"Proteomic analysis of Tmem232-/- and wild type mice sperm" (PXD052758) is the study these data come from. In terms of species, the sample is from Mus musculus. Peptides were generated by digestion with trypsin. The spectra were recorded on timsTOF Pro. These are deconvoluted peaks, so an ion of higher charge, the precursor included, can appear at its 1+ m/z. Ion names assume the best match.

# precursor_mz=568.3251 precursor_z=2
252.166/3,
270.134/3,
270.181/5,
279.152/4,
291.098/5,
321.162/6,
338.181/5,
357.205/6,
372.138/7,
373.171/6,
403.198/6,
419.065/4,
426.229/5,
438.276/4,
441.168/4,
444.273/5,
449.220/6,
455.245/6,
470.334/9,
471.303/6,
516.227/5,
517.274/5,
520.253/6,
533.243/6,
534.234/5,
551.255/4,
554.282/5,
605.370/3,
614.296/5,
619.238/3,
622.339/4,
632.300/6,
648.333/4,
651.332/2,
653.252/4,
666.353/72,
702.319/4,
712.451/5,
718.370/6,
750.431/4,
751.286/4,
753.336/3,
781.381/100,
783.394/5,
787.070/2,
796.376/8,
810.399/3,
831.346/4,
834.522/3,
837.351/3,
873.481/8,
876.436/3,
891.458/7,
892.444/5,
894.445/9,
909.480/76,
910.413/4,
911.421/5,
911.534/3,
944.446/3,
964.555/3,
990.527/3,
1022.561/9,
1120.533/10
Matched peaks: y2 +YR = 338.181; y5 +VTQ = 666.353; y6 +D = 781.381; y7 +K = 909.480; y7++ = 455.245; y8 +I = 1022.561; y3-NH3 = 449.220; y7-H2O = 891.458; y7-NH3 = 892.444
Assignment: IIKDVTQYR - almost certain, 98%
Mods: none
Formula: C51H86N14O15
Calculated mass: 1134.6397 Da
Intensity explained: 53%
Bonds covered: 5 of 8
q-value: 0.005
Observed mass: 1134.636 Da
Stretches of unproven order: V5-Q7, Y8-R9